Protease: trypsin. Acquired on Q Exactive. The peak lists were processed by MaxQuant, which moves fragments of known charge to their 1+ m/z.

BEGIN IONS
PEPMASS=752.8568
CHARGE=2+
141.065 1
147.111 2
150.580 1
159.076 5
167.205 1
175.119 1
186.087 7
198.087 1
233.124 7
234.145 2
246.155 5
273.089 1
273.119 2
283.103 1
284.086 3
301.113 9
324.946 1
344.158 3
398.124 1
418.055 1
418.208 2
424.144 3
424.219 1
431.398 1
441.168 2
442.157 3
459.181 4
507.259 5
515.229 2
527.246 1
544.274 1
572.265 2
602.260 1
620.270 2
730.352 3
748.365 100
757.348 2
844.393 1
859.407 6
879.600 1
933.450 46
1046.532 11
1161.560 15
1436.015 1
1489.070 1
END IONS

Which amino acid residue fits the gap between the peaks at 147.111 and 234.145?
Delta = 87.034; match: serine (S) (residue mass 87.032).

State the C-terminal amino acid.
K, that is, lysine.

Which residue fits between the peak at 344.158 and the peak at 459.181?
The gap is 115.023, which matches aspartate (D), residue mass 115.027.

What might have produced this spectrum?
ASGQDLGQPGSC[Carbamidomethyl]LSK
Estimated confidence: 0.99

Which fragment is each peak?
b2-H2O = 141.065, y1 = 147.111, b2 = 159.076, GQ internal = 186.087, b3-H2O = 198.087, y2 = 234.145, SGQ internal = 273.119, GQD internal = 301.113, b4 = 344.158, b5-H2O = 441.168, b5-NH3 = 442.157, b5 = 459.181, y4 = 507.259, PGSC[Carbamidomethyl]L internal = 515.229, a6 = 544.274, b6 = 572.265, PGSC[Carbamidomethyl]LS internal = 602.260, y7-H2O = 730.352, y7 = 748.365, b8 = 757.348, y8-NH3 = 859.407, y9 = 933.450, y10 = 1046.532, y11 = 1161.560

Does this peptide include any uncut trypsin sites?
The peptide contains none.

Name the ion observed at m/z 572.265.
At m/z 572.265 the ion is b6, which denotes the first 6 residues (ASGQDL), charge 1+.

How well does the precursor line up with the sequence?
Error +0.2 ppm vs. calculated m/z 752.8567.

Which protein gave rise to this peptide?
Collagen alpha-1(IV) chain (emb-9, P17139), residues 1572 to 1586.